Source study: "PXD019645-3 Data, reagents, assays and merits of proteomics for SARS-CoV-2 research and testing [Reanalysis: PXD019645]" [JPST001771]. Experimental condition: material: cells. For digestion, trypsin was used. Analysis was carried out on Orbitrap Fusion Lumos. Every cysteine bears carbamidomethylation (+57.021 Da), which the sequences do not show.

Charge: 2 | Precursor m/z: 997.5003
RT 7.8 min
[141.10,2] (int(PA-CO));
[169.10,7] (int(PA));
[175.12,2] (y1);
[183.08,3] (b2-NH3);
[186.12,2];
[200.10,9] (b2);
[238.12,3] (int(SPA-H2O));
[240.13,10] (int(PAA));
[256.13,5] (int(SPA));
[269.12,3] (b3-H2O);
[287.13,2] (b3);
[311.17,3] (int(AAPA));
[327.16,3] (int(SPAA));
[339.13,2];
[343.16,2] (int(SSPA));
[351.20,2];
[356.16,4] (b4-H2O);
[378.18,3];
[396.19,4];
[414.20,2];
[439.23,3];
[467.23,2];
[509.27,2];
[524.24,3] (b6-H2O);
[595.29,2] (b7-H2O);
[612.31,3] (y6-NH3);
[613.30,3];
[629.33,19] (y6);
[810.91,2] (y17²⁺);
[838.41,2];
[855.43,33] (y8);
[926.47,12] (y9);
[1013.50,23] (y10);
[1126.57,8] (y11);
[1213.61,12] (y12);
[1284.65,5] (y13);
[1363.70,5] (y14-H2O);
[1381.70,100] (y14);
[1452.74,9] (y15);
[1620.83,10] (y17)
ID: AQSSPAAPASLSAPEPASQAR
Reliability: confident
Share of listed intensity explained: 92%; Bonds covered: 13 of 20; Measured neutral mass: 1992.986 Da